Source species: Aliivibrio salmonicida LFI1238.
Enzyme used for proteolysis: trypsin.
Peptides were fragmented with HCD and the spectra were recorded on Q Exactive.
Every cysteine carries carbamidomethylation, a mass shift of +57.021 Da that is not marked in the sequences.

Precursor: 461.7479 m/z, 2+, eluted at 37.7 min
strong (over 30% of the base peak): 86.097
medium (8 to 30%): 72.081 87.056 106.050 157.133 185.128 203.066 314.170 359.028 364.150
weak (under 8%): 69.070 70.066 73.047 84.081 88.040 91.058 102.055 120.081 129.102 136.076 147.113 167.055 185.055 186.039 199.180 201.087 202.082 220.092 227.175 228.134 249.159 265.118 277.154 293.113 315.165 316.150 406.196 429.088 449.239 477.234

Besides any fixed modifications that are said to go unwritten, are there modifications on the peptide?
No reportable modification.

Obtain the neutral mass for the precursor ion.
It is 921.481 Da, since (m/z − 1.00728) × 2 gives that value.

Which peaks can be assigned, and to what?
y1: 106.050
y2: 220.092
b2: 185.128
b3: 314.170
b4: 477.234
y1-18: 88.040
y2-18: 202.082
y2-17: 203.066
y3-18: 315.165
y3-17: 316.150
a2: 157.133
a4: 449.239
IL-28 internal: 199.180
AE internal: 201.087
IL internal: 227.175
LN internal: 228.134
YI-28 internal: 249.159
EY-28 internal: 265.118
YI internal: 277.154
EY internal: 293.113
AEY internal: 364.150
EYI internal: 406.196
imm(L/I): 86.097
imm(N): 87.056
imm(E): 102.055
imm(Y): 136.076

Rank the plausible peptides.
IAEYILNS [99%]

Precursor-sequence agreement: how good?
The calculated value is m/z 461.7477, and the resulting error is +0.5 ppm.

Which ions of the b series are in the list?
b2, b3 and b4.